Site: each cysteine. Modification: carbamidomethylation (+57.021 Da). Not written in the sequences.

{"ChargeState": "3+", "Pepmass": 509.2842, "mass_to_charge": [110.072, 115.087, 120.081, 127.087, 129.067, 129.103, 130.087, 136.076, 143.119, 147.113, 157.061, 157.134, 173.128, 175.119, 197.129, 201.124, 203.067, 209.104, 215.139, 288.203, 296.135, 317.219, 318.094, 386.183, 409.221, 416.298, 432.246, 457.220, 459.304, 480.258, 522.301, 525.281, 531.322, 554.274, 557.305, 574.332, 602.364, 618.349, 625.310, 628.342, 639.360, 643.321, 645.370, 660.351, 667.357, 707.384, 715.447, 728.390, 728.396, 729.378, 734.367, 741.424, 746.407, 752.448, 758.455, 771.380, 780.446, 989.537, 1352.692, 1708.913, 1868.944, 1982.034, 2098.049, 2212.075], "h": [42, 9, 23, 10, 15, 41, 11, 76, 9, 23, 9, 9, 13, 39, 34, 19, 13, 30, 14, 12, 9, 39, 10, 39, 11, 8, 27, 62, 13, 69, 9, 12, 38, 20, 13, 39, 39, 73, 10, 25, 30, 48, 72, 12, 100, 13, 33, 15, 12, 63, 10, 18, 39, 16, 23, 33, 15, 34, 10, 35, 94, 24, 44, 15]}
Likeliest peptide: TFHAPLIQSVDGLK - about even; or TFHAPLIQSVDGIK - about even
These differ only by I and L, which have the same mass.
Observed mass: 1524.831 Da
Peaks accounted for, taking the likeliest candidate:
| m/z | ion |
|---|---|
| 147.113 | y1 |
| 317.219 | y3 |
| 432.246 | y4 |
| 618.349 | y6 |
| 746.407 | y7 |
| 639.360 | y12²⁺ |
| 386.183 | b3 |
| 457.220 | b4 |
| 554.274 | b5 |
| 667.357 | b6 |
| 780.446 | b7 |
| 129.103 | y1-H2O |
| 130.087 | y1-NH3 |
| 728.396 | y7-H2O |
| 729.378 | y7-NH3 |
| 625.310 | b12-NH3²⁺ |
| 752.448 | a7 |
| 110.072 | H immonium |
| 120.081 | F immonium |

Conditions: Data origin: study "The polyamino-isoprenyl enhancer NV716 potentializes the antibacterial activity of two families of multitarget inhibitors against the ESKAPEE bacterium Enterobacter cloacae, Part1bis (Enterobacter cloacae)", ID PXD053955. Species sampled: Enterobacter cloacae. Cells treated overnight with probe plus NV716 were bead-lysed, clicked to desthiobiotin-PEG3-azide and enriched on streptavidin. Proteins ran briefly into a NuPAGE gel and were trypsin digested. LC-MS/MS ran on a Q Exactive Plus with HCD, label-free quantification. The sample: strain: ATCC 23355; material: cell lysate; extract: streptavidin enrichment of click-labelled proteins. Proteins were subjected to digestion with trypsin. For these measurements the instrument was Q Exactive Plus. Note that fragments of known charge are reported as if singly charged.